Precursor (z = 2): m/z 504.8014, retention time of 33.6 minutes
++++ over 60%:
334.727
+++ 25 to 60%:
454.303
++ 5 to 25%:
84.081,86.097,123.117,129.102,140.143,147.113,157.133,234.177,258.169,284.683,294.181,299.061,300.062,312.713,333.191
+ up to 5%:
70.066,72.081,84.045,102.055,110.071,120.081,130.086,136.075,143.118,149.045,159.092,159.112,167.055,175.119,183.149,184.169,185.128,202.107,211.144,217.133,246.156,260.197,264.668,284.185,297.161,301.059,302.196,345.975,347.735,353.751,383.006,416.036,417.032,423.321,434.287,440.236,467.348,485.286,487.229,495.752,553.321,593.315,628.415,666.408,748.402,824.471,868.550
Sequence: AIGTIIGHAR (leaning, 80%)
Precursor neutral mass: 1007.588 Da
Explained peaks: imm L/I (86.097), imm H (110.071), a2 (157.133), y1 (175.119), b2 (185.128), y2 (246.156), y4 (440.236), y5 (553.321), y6 (666.408), y8 (824.471)

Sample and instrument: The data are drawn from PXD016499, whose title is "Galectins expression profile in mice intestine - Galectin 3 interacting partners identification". Sample origin: Mus musculus. Recorded for this sample: strain: C57BL/6; material: jejunum enterocytes. Peptides were produced with trypsin as the protease. How were the ions fragmented? By HCD.